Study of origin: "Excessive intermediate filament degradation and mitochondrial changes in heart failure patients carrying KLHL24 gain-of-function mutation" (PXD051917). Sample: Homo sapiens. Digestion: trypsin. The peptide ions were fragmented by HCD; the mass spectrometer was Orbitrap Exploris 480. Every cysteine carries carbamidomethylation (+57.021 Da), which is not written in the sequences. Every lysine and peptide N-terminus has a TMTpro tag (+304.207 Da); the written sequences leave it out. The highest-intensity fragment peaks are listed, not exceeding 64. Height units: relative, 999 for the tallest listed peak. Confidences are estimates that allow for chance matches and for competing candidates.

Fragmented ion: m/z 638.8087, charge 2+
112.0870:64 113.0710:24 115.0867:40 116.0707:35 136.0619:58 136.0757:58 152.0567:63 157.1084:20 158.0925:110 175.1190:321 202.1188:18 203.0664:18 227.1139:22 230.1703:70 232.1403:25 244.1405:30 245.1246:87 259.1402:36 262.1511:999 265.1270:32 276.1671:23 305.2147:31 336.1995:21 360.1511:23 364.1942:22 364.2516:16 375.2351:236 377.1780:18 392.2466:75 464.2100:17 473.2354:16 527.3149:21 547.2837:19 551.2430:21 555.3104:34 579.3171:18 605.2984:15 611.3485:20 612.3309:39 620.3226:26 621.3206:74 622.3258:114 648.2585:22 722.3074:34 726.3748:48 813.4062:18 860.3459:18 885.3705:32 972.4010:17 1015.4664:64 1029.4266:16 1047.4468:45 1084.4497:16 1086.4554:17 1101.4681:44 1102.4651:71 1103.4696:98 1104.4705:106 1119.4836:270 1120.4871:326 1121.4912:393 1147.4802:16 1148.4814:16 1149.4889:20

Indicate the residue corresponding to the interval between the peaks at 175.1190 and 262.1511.
The residue mass of serine (S) is 87.0320, which matches the gap of 87.0321.

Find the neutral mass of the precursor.
1275.603 Da = 2 × (m/z − 1.00728).

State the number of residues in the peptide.
The peptide is 9 residues long.

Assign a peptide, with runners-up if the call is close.
SYGNSSDSR - 0.99

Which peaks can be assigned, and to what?
175.1190 (y_1 +R) | 262.1511 (y_2 +S) | 377.1780 (y_3 +D) | 464.2100 (y_4 +S) | 551.2430 (y_5 +S) | 722.3074 (y_7 +GN) | 885.3705 (y_8 +Y) | 392.2466 (b_1 +S) | 555.3104 (b_2 +Y) | 612.3309 (b_3 +G) | 726.3748 (b_4 +N) | 813.4062 (b_5 +S) | 1015.4664 (b_7 +SD) | 157.1084 (y_1-H2O) | 158.0925 (y_1-NH3) | 244.1405 (y_2-H2O) | 245.1246 (y_2-NH3) | 360.1511 (y_3-NH3) | 648.2585 (y_6-NH3) | 364.2516 (a_1) | 527.3149 (a_2) | 203.0664 (internal-SD) | 112.0870 (immonium R-NH3) | 136.0757 (immonium Y) | 305.2147 (tag ion)

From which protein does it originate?
Selenoprotein K (SELENOK, Q9Y6D0), residues 51 to 59.

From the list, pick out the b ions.
b1, b2, b3, b4, b5 and b7.

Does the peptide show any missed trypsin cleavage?
The peptide contains none.